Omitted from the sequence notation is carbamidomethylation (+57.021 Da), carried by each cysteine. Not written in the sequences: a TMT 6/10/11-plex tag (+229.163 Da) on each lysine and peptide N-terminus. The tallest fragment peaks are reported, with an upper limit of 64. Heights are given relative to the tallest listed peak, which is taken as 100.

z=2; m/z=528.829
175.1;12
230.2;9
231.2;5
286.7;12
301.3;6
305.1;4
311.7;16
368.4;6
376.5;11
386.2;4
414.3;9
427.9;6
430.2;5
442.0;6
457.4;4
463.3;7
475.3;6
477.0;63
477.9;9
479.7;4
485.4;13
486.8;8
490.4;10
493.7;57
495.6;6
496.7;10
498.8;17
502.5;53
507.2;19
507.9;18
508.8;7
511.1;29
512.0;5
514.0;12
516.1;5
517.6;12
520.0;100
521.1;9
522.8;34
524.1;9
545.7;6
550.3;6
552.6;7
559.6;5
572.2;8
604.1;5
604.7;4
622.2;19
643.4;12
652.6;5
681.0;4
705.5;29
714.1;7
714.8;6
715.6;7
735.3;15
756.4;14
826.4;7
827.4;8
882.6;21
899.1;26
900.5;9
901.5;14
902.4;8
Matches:
1. AIAHLFR (probable, 95%)
Calculated mass: 1055.6443 Da; Bond coverage: 6 of 6; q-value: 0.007; From protein: Kinesin-like protein KIF21B (Kif21b, Q9QXL1); Location: 116-122; Residues whose order the peaks leave open: none
Peak annotations: {"175.1": "y_1+", "286.7": "y_4++", "301.3": "b_1+", "305.1": "y_2-NH3+", "386.2": "a_2+", "414.3": "b_2+", "457.4": "a_3+", "485.4": "b_3+", "520.0": "parent-H2O++", "572.2": "y_4+", "622.2": "b_4+", "643.4": "y_5+", "735.3": "b_5+", "756.4": "y_6+", "882.6": "b_6+"}

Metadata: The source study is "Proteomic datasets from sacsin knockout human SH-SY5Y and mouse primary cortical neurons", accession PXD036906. Species: Mus musculus. The peptides result from digestion with trypsin. How were the ions fragmented? By CID. The fragment scans are low resolution (about ±0.5 m/z).